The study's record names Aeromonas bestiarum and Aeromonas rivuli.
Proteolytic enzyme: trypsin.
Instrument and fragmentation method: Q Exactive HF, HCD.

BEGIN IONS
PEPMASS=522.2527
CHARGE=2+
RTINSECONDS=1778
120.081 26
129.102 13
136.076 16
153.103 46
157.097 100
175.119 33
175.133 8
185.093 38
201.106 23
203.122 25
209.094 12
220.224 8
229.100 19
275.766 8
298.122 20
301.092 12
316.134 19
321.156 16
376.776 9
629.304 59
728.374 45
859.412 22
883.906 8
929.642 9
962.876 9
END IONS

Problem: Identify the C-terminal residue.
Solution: R, that is, arginine.

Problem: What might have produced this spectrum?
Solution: SPMVGSFYR
Match confidence: 99%

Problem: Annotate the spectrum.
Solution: 175.119 (y1), 629.304 (y5), 728.374 (y6), 859.412 (y7), 185.093 (b2), 316.134 (b3), 321.156 (y2-17), 298.122 (b3-18), 157.097 (a2), 201.106 (internal PM-28), 229.100 (internal PM), 120.081 (imm(F)), 136.076 (imm(Y))